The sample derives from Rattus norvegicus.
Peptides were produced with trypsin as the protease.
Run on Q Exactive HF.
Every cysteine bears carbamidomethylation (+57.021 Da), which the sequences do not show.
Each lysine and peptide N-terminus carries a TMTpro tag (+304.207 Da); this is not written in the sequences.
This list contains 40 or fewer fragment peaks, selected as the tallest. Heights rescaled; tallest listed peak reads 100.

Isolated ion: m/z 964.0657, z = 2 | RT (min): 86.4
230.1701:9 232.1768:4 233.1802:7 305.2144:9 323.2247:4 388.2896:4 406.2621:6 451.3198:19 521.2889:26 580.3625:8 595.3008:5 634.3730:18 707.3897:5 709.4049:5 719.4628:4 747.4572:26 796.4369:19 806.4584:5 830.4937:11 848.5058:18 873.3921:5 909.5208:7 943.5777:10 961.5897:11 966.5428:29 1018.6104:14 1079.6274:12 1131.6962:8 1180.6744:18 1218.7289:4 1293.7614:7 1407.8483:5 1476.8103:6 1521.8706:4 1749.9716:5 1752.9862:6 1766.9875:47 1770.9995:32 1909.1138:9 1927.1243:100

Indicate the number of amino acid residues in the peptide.
Length: 12 residues.

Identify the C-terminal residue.
K, that is, lysine.

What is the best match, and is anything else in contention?
TDLLTLGLSEEK (99%)

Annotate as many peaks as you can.
305.2144 is tag ion; 406.2621 is b1; 451.3198 is y1; 521.2889 is b2; 580.3625 is y2; 634.3730 is b3; 709.4049 is y3; 719.4628 is a4; 747.4572 is b4; 796.4369 is y4; 830.4937 is b5-18; 848.5058 is b5; 909.5208 is y5; 943.5777 is b6-18; 961.5897 is b6; 966.5428 is y6; 1018.6104 is b7; 1079.6274 is y7; 1131.6962 is b8; 1180.6744 is y8; 1218.7289 is b9; 1293.7614 is y9; 1476.8103 is b11; 1521.8706 is y11; 1927.1243 is precursor

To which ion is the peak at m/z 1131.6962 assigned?
m/z 1131.6962 is due to b8, that is, the first 8 residues (TDLLTLGL), charge 1+.

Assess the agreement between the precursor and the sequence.
We calculate m/z 964.0658, so the error is -0.1 ppm.

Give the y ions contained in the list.
y1, y2, y3, y4, y5, y6, y7, y8, y9 and y11.

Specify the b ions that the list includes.
b1, b2, b3, b4, b5, b6, b7, b8, b9 and b11.